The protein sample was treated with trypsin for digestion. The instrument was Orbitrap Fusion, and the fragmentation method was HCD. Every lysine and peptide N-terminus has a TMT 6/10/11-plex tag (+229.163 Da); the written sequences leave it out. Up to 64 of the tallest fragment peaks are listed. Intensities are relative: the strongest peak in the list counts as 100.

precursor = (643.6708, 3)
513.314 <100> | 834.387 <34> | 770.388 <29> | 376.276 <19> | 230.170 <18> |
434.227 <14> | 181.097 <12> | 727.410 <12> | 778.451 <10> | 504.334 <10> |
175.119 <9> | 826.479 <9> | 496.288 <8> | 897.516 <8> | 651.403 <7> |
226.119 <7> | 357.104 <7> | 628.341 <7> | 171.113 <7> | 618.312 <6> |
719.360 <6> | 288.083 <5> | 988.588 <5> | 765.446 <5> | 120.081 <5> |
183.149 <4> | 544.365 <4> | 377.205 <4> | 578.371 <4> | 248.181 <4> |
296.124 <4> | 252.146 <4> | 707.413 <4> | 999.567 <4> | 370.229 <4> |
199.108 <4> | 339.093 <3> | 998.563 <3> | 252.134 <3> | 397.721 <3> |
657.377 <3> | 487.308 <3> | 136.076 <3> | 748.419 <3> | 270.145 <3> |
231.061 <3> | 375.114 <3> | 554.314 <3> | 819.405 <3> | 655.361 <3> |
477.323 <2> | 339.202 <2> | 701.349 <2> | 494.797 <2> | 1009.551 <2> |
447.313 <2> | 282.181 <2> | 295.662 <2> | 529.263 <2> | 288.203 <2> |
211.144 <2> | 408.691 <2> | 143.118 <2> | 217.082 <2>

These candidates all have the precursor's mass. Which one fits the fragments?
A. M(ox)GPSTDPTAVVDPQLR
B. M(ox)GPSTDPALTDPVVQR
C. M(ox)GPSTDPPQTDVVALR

Option: A; peptide: M(ox)GPSTDPTAVVDPQLR. b and y ion matches: 13 for A, 7 for B and 8 for C.

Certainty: 0.99
Fragment assignments:
- y1, 175.119
- y2, 288.203
- y4, 513.314
- y5, 628.341
- y6, 727.410
- y7, 826.479
- y8, 897.516
- y9, 998.563
- b1, 377.205
- b2, 434.227
- b4, 618.312
- b5, 719.360
- b6, 834.387
- y4-NH3, 496.288
- b2-CH4SO, 370.229
- b4-CH4SO, 554.314
- b5-CH4SO, 655.361
- b5-H2O, 701.349
- b6-CH4SO, 770.388
- AV-CO internal, 143.118
- AV internal, 171.113
- PT-H2O internal, 181.097
- PT internal, 199.108
- TD internal, 217.082
- PQ internal, 226.119
- PTA-H2O internal, 252.134
- PTA internal, 270.145
- PQL internal, 339.202
- intact tag, 230.170
- y9 13C, 999.567